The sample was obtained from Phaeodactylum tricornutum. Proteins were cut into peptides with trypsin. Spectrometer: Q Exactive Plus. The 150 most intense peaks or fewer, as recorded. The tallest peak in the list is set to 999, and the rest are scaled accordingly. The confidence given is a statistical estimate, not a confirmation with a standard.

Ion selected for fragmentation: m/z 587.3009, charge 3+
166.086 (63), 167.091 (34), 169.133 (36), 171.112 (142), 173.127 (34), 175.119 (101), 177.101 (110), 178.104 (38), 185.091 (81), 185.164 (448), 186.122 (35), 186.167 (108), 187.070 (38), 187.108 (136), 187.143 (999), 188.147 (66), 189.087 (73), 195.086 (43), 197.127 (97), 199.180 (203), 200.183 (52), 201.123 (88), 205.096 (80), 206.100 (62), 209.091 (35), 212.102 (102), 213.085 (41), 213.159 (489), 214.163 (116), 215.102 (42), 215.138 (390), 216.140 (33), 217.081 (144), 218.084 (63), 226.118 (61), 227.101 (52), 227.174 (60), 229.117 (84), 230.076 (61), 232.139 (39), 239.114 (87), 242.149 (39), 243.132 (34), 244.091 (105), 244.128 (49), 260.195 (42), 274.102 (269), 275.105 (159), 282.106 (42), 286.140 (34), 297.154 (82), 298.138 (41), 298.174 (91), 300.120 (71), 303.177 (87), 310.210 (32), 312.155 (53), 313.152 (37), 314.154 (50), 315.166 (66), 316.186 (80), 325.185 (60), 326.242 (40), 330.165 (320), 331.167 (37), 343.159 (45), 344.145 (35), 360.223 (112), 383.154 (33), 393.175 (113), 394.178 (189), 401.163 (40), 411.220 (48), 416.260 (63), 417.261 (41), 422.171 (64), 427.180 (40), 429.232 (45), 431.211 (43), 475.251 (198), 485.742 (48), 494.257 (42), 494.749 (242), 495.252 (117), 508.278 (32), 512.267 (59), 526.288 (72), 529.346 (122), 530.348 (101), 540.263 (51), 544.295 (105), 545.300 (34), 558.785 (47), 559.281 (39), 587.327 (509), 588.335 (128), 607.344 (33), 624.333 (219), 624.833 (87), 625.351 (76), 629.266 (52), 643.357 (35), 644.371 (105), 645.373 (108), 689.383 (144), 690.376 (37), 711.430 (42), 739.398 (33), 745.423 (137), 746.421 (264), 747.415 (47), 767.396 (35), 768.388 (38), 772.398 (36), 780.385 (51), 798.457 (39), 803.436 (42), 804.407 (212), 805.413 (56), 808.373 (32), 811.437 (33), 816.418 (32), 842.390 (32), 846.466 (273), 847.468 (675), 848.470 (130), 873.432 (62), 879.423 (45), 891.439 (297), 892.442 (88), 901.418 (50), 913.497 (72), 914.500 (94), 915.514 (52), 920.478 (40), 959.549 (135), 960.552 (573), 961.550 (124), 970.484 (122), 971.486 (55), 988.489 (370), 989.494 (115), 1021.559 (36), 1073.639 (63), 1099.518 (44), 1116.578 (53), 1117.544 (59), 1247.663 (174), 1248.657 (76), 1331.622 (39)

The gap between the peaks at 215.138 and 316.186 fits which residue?
Gap: 101.048 | Match: threonine (T) | Residue mass: 101.048

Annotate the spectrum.
y3 +NVK at 360.223, y4 +D at 475.251, y6 +TI at 689.383, y7 +D at 804.407, y8 +S at 891.439, y9 +P at 988.489, y9++ at 494.749, y10 +E at 1117.544, y12 +DV at 1331.622, b2 +TI at 215.138, b3 +T at 316.186, b5 +LD at 544.295, y8-H2O at 873.432, y9-H2O at 970.484, y9-H2O++ at 485.742, y10-H2O at 1099.518, b2-H2O at 197.127, b3-H2O at 298.174, b5-H2O at 526.288, b6-H2O at 625.351, a2 at 187.143, internal PSD-H2O at 282.106, internal PSD at 300.120, internal TLD-H2O at 312.155, internal TLD at 330.165, internal IDN at 343.159, internal DVE at 344.145, internal PSDT at 401.163, internal TLDV at 429.232, a2 isotope at 188.147, b2 isotope at 216.140, internal TLD isotope at 331.167, y9++ isotope at 495.252, b5 isotope at 545.300, y7 isotope at 805.413, y8 isotope at 892.442, y9-H2O isotope at 971.486, y9 isotope at 989.494

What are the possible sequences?
TITLDVEPSDTIDNVK 0.99

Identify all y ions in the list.
y3, y4, y6, y7, y8, y9, y10 and y12.

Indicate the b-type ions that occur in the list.
b2, b3 and b5.

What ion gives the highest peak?
Peak m/z 187.143 -> a2: the first 2 residues (TI), charge 1+, minus CO.